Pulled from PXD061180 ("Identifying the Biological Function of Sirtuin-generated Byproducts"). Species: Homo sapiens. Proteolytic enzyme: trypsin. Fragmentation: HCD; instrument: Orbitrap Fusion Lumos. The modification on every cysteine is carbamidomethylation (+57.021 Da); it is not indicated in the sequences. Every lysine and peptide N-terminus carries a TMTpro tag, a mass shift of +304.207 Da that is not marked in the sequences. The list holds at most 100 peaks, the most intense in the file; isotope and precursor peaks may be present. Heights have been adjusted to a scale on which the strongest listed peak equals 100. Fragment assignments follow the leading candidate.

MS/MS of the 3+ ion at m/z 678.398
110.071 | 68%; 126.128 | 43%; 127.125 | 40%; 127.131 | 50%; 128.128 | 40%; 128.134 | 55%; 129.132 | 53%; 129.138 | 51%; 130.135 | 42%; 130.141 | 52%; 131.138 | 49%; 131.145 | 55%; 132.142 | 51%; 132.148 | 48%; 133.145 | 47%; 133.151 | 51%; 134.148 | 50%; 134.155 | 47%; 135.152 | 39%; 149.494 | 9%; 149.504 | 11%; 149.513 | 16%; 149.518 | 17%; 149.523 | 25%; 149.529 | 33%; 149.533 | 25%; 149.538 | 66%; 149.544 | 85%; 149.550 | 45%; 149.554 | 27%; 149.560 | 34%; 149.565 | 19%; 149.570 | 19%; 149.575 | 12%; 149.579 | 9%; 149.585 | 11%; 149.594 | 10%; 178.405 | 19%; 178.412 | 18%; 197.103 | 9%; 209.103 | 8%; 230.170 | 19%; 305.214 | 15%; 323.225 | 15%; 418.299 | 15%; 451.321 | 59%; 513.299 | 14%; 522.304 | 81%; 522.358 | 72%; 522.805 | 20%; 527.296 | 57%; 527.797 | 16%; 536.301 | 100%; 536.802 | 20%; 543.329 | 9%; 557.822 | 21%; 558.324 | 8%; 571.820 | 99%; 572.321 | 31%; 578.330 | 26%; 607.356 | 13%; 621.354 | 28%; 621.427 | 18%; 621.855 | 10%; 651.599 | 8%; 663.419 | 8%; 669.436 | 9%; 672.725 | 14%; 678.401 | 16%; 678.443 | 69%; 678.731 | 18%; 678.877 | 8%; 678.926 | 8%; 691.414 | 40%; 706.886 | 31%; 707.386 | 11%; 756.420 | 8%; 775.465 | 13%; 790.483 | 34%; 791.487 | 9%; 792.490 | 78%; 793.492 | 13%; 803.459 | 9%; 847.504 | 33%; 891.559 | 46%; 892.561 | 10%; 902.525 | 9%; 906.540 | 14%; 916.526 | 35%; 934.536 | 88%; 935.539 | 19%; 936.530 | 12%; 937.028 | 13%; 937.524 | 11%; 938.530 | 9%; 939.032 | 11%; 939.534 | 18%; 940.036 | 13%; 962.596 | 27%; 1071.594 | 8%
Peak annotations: y1 (451.32), y2 (522.36), y3 (621.43), y5 (792.49), y6 (891.56), y7 (962.60), b1 (418.30), b2 (578.33), b3 (691.41), b4 (790.48), b5 (847.50), b6 (934.54), b7 (1071.59), b7 2+ (536.30), b8 2+ (571.82), b9 2+ (621.35), b11 2+ (706.89), b12 2+ (756.42), y5-NH3 (775.47), b6-H2O (916.53), b7-H2O 2+ (527.30), a3 (663.42), a6 (906.54), parent-NH3 3+ (672.73), parent 3+ (678.40), internal HA (209.10), immonium H (110.07), cleaved tag (305.21), reporter ion (126.13), reporter ion (127.13), reporter ion (127.13), reporter ion (128.13), reporter ion (128.13), reporter ion (129.13), reporter ion (129.14), reporter ion (130.14), reporter ion (130.14), reporter ion (131.14), reporter ion (131.15), reporter ion (132.14), reporter ion (132.15), reporter ion (133.15), reporter ion (133.15), reporter ion (134.15), reporter ion (134.16), reporter ion (135.15), b7-H2O 2+ isotope (527.80), b7 2+ isotope (536.80), b8 2+ isotope (572.32), b9 2+ isotope (621.86), parent 3+ isotope (678.73), b11 2+ isotope (707.39), b4 isotope (791.49), y5 isotope (793.49), y6 isotope (892.56), b6 isotope (935.54)
Hits:
  LCIVGSHAVNGVAK (0.99)
PTMs: only the fixed ones; Molecular formula: C77[13C]14H155N21[15N]4O24S; Matched intensity: 69%; Bonds covered: 12 of 13; Protein: Glycogen phosphorylase, liver form (PYGL, P06737); Protein positions: 445-458; Taxon: Homo sapiens; Measured neutral mass: 2032.172 Da; Peptide ends: one end was not made by the enzyme